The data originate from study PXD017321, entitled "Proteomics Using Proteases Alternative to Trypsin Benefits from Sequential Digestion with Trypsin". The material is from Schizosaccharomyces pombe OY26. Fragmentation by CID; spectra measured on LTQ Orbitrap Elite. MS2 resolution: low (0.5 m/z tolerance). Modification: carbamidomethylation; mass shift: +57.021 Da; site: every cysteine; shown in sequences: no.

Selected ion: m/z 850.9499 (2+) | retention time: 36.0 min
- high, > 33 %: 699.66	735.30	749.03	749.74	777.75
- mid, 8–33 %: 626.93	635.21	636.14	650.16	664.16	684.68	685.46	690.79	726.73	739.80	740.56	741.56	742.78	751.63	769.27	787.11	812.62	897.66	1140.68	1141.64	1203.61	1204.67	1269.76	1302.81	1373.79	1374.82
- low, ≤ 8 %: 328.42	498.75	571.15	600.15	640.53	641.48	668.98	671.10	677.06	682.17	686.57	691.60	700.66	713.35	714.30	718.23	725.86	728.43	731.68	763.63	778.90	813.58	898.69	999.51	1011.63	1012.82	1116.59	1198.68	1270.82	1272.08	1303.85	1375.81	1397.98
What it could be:
- KAKAVSRVGNEEGAVGE, probability 99%
Formula: C70H121N23O26
Calculated monoisotopic mass: 1699.8853 Da
Mass error: -0.0 ppm
Bonds covered: 15 of 16
From protein: Uncharacterized hydrolase C25B8.12c (SPAC25B8.12c, Q9UTA6)
Taxon: Schizosaccharomyces pombe
Precursor neutral mass: 1699.885 Da
Residues whose order the peaks leave open: V8-G9
Annotation:
y11: 1116.59
y12: 1203.61
y13: 1302.81
y14: 1373.79
y15++: 751.63
y16++: 787.11
b3: 328.42
b7: 741.56
b9: 897.66
b10: 1011.63
b11: 1140.68
b12: 1269.76
b13++: 664.16
b14: 1397.98
b14++: 699.66
b15++: 749.03
b16++: 777.75
a8: 812.62
b9 13C: 898.69
b11 13C: 1141.64
y12 13C: 1204.67
b12 13C: 1270.82
y13 13C: 1303.85
y14 13C: 1374.82